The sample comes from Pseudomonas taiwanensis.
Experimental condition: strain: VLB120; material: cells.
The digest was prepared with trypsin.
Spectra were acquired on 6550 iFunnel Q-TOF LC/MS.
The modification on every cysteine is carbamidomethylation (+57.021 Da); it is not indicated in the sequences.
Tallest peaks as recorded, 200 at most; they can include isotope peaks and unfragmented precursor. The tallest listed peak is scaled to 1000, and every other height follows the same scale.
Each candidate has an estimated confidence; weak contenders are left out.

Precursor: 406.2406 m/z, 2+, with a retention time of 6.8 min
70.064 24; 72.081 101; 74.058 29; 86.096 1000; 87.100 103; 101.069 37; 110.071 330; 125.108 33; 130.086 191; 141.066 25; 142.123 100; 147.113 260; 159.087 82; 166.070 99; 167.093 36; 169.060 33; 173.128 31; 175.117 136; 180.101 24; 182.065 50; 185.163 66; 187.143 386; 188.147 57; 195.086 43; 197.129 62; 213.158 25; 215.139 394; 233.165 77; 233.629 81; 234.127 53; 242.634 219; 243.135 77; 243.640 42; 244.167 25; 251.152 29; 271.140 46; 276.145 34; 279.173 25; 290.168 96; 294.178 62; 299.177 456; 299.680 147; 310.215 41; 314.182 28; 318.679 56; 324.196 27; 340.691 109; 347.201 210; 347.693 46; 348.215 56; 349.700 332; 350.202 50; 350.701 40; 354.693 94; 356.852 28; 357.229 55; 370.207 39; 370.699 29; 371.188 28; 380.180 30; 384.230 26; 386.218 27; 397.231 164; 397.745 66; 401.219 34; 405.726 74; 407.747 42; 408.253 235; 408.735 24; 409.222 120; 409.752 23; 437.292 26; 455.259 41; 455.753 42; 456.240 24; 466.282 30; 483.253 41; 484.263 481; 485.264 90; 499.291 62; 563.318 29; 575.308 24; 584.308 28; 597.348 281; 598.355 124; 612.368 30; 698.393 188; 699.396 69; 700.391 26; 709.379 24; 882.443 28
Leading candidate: ITIHTAR, 95%
PTMs: none | Formula: C35H62N12O10 | Calculated mass: 810.4712 Da | Error: -5.6 ppm | Neutral mass: 810.467 Da | Order taken from the database: T5-A6
Peak identities: 86.096 is immonium L/I, 87.100 is immonium L/I 13C, 110.071 is immonium H, 175.117 is y1, 187.143 is a2, 188.147 is a2 13C, 197.129 is b2-H2O, 215.139 is b2, 233.629 is y4-H2O++, 242.634 is y4++, 243.135 is y4++ 13C, 243.640 is y4++ 13C2, 251.152 is internal-IH, 290.168 is y5-H2O++, 299.177 is y5++, 299.680 is y5++ 13C, 310.215 is b3-H2O, 347.201 is y3, 349.700 is y6++, 350.202 is y6++ 13C, 350.701 is y6++ 13C2, 484.263 is y4, 485.264 is y4 13C, 597.348 is y5, 598.355 is y5 13C, 698.393 is y6, 699.396 is y6 13C